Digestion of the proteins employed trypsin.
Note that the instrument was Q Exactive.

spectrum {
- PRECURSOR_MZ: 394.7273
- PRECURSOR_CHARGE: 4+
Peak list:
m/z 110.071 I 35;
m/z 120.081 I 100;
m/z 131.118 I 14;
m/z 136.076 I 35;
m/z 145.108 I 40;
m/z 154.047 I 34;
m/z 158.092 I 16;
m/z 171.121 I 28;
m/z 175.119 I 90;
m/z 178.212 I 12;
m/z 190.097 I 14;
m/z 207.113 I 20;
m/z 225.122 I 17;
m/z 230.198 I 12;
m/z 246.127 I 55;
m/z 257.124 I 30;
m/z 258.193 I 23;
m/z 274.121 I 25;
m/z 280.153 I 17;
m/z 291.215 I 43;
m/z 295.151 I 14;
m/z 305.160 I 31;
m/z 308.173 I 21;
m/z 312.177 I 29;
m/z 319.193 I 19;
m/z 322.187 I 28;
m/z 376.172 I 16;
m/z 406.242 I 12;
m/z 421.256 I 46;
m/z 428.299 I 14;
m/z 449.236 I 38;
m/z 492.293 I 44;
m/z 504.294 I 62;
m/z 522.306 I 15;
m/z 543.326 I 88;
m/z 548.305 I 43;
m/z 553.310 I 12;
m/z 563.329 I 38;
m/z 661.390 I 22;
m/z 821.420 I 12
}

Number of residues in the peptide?
Residue count: 12.

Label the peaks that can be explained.
175.12: y1 +R, 312.18: y2 +H, 449.24: y3 +H, 225.12: y3 2+, 548.31: y4 +V, 661.39: y5 +L, 821.42: y6 +C[Carbamidomethyl], 258.19: b1 +[iTRAQ4plex]-L, 428.30: b3 +LG, 543.33: b4 +D, 158.09: y1-NH3, 295.15: y2-NH3, 230.20: a1, 110.07: immonium H, 145.11: cleaved tag

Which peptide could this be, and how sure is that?
[iTRAQ4plex]-LLGDVLC[Carbamidomethyl]LVHHR (prob. 99%)